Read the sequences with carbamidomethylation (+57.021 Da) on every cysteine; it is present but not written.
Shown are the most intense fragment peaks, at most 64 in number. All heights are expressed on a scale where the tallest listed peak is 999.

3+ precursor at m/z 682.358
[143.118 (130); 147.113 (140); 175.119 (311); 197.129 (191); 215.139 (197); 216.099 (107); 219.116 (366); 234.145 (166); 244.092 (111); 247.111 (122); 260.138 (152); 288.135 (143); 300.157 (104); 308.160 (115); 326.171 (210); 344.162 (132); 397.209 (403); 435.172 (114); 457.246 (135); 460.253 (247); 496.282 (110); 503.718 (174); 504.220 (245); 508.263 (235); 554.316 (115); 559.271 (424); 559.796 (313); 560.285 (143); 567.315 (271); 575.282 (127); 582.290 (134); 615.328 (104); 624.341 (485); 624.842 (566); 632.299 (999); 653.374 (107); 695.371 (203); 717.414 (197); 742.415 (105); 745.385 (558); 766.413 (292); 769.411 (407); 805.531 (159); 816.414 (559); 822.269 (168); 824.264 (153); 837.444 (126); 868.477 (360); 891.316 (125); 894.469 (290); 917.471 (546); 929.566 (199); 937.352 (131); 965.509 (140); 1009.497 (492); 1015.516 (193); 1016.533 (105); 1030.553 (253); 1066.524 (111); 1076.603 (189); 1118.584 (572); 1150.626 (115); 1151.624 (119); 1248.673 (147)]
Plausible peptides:
1. KESDVPIVM(ox)LTALGDVADR [0.99]
PTMs: oxidation on M9; Elemental formula: C87H149N23O31S; Calculated monoisotopic mass: 2044.0511 Da; Bond coverage: 13 of 18; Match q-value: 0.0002; Neutral mass: 2044.052 Da; Residues the ladder does not order: K1-E2, S3-V5, V16-D18
What each peak is:
  175.119 y1
  460.253 y4
  575.282 y5
  632.299 y6
  745.385 y7
  816.414 y8
  917.471 y9
  1030.553 y10
  695.371 y13^2+
  894.469 y17^2+
  559.271 b5
  769.411 b7
  868.477 b8
  1015.516 b9
  508.263 b9^2+
  615.328 b11^2+
  344.162 y3-NH3
  457.246 int. PIVM(ox)

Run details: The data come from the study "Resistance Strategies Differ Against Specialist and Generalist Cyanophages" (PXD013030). Experimental condition: organism: Synechococcus; treatment: cyanophage infection. The protease here was trypsin. Tandem mass spectra were obtained on Q Exactive by means of HCD fragmentation.